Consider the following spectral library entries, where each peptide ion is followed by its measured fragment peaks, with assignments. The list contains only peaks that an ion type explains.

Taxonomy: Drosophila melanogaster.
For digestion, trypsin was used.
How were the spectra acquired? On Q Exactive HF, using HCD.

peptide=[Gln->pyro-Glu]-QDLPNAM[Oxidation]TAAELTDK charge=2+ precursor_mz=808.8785
129.102 [7] = y1-H2O; 147.113 [15] = y1; 183.150 [11] = int(LP-CO)
184.108 [12] = int(PN-CO); 211.145 [11] = int(LP); 212.104 [53] = int(PN)
262.141 [17] = y2; 283.141 [20] = int(PNA); 312.153 [9] = a3
363.188 [26] = y3; 430.177 [20] = int(PNAM[Oxidation]); 476.273 [16] = y4
551.248 [10] = b5; 605.314 [16] = y5; 607.310 [15] = y12-CH4SO 2+
622.283 [40] = b6; 630.302 [14] = y12-H2O 2+; 630.790 [24] = y12-NH3 2+
639.307 [100] = y12 2+; 676.356 [27] = y6; 747.387 [23] = y7
848.438 [62] = y8; 931.475 [20] = y9-CH4SO; 977.460 [8] = y9-H2O
995.481 [40] = y9; 1002.517 [21] = y10-CH4SO; 1066.510 [37] = y10
1116.563 [11] = y11-CH4SO; 1180.544 [25] = y11; 1277.606 [12] = y12
Confidence in the match: firm

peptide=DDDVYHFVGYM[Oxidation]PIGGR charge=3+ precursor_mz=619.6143
136.076 [25] = Y immonium; 175.119 [6] = y1; 183.150 [9] = int(PI-CO)
203.067 [3] = a2; 211.146 [3] = int(PI); 231.062 [7] = b2
250.154 [4] = y5 2+; 272.137 [2] = y3-NH3; 289.162 [13] = y3
291.673 [2] = y6-CH4SO 2+; 301.131 [5] = int(YH); 323.672 [3] = y6 2+
346.090 [10] = b3; 402.249 [8] = y4; 441.229 [3] = int(HFVG)
445.156 [3] = b4; 482.279 [4] = y5-NH3; 499.300 [100] = y5
582.339 [6] = y6-CH4SO; 646.337 [7] = y6; 745.281 [11] = b6
864.358 [3] = a7; 866.423 [6] = y8; 892.354 [18] = b7
901.493 [6] = y9-CH4SO; 991.415 [11] = b8; 1048.433 [25] = b9
1183.503 [9] = a10; 1211.505 [16] = b10
Confidence in the match: firm

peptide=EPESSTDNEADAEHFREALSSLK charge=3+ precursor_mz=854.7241
189.086 [11] = int(ST); 199.107 [11] = a2; 209.093 [37] = b2-H2O
338.135 [49] = b3-H2O; 347.231 [12] = y3; 425.172 [32] = b4-H2O
434.264 [13] = y4; 694.380 [40] = y12 2+; 751.886 [16] = y13 2+
787.411 [52] = y14 2+; 842.929 [10] = y15-H2O 2+; 851.927 [21] = y15 2+
908.950 [63] = y16 2+; 957.951 [16] = y17-NH3 2+; 966.465 [69] = y17 2+
1007.983 [16] = y18-H2O 2+; 1016.987 [100] = y18 2+; 1051.486 [13] = y19-H2O 2+
1051.993 [19] = y19-NH3 2+; 1060.495 [69] = y19 2+; 1104.013 [52] = y20 2+
1168.538 [31] = y21 2+; 1387.720 [14] = y12; 1502.756 [11] = y13
Confidence in the match: firm

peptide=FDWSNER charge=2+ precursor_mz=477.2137
84.045 [9] = E-H2O immonium; 87.056 [8] = N immonium; 88.040 [14] = D immonium
102.055 [5] = E immonium; 120.081 [100] = F immonium; 159.092 [36] = W immonium
175.120 [19] = y1; 235.108 [21] = a2; 263.105 [11] = b2
337.651 [5] = y5-NH3 2+; 418.204 [9] = y3; 505.237 [39] = y4
691.317 [53] = y5; 806.345 [23] = y6
Confidence in the match: good